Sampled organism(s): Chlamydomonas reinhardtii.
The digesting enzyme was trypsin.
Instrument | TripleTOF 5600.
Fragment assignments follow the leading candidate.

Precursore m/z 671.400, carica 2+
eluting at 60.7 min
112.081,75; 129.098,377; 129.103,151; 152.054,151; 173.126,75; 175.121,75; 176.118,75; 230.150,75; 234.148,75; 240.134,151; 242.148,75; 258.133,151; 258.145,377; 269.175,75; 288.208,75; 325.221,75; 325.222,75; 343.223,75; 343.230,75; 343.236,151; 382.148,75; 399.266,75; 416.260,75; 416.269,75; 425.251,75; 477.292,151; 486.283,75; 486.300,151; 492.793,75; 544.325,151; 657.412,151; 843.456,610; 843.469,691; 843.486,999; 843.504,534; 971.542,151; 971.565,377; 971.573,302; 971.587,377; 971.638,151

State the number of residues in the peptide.
12 residues long.

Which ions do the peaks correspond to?
y1 at 175.121 | a3 at 230.150 | b3-H2O at 240.134 | b3 at 258.145 | y2 at 288.208 | y3 at 416.260 | y8++ at 486.283 | y4 at 544.325 | y5 at 657.412 | y7 at 843.469 | y8 at 971.565

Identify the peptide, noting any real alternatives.
LGSLKGELQQLR, 99%

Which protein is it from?
Uncharacterized protein (CHLRE_14g617900v5, A8HNX3), residues 21 to 32.